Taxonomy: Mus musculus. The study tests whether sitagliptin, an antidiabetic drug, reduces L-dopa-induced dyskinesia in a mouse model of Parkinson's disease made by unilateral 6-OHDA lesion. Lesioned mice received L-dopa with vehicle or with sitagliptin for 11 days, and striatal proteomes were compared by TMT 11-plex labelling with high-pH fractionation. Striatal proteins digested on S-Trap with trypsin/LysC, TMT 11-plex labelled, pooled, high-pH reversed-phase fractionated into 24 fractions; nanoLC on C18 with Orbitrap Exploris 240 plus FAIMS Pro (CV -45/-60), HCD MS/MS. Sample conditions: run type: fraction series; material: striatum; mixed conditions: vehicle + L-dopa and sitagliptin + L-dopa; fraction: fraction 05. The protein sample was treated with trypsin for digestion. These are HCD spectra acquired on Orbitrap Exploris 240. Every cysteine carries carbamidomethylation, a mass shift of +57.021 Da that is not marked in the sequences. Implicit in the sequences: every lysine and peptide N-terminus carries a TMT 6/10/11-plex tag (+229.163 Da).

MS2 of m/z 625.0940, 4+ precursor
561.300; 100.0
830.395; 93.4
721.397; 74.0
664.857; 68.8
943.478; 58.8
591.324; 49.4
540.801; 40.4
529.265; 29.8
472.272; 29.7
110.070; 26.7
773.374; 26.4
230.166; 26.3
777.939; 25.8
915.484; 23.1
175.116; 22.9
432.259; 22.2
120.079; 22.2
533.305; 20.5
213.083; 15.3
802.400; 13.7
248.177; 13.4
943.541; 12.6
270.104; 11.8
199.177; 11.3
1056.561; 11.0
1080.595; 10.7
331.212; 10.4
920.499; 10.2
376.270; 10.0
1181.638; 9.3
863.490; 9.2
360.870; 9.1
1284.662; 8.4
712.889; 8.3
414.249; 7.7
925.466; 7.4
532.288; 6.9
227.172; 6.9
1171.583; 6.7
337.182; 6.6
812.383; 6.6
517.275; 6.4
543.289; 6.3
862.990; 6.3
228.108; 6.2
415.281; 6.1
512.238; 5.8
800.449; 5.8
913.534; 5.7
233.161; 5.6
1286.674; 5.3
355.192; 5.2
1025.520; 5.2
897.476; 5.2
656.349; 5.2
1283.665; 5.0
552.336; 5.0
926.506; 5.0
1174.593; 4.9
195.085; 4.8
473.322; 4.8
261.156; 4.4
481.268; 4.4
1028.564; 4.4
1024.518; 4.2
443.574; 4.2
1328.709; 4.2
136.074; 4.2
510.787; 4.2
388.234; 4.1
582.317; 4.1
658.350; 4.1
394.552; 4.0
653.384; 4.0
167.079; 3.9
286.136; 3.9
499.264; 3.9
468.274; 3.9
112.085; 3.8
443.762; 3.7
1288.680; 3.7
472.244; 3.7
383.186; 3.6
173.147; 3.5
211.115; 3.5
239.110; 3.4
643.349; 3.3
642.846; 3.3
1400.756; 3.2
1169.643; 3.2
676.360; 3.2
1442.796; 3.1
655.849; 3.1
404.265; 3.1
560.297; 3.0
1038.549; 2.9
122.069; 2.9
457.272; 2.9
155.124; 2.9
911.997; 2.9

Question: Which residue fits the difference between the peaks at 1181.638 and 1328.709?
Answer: The peaks are 147.071 apart, matching phenylalanine (F) with residue mass 147.068.

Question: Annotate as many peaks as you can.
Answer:
y1 +R: 175.116
y4 +PQE: 529.265
y5^2+ +K: 443.762
y6 +G: 943.541
y6^2+: 472.272
y7 +H: 1080.595
y7^2+: 540.801
y7^3+: 360.870
y8 +T: 1181.638
y8^2+: 591.324
y8^3+: 394.552
y9 +F: 1328.709
y9^2+: 664.857
y9^3+: 443.574
y10^2+ +L: 721.397
y10^3+: 481.268
y11^2+ +I: 777.939
y13^2+ +GL: 862.990
y14^2+ +N(deam): 920.499
y16^4+ +EP: 517.275
b1 +T: 331.212
b2 +T: 432.259
b3 +E: 561.300
b4 +P: 658.350
b5 +N(deam): 773.374
b6 +G: 830.395
b7 +L: 943.478
b8 +I: 1056.561
b9 +L: 1169.643
y4-NH3: 512.238
y6-NH3: 926.506
y7-NH3^2+: 532.288
y8-H2O^2+: 582.317
y9-H2O^2+: 655.849
y9-NH3^2+: 656.349
y10-NH3^2+: 712.889
y14-NH3^2+: 911.997
b2-H2O: 414.249
b3-H2O: 543.289
b6-H2O: 812.383
b7-H2O: 925.466
b8-H2O: 1038.549
a2: 404.265
a3: 533.305
a6: 802.400
a7: 915.484
a8: 1028.564
internal HG: 195.085
internal LI-CO: 199.177
internal TH-CO: 211.115
internal PN(deam): 213.083
internal LI: 227.172
internal LF-CO: 233.161
internal TH: 239.110
internal LF: 261.156
internal PN(deam)G: 270.104
internal N(deam)GL: 286.136
internal PN(deam)GL: 383.186
internal GK: 415.281
internal HGK: 552.336
internal THGK: 653.384
imm. H: 110.070
imm. R-NH3: 112.085
imm. F: 120.079
intact tag: 230.166
y13^2+ iso1: 863.490

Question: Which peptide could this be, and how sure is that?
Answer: TTEPN(deam)GLILFTHGKPQER
ID confidence: 0.99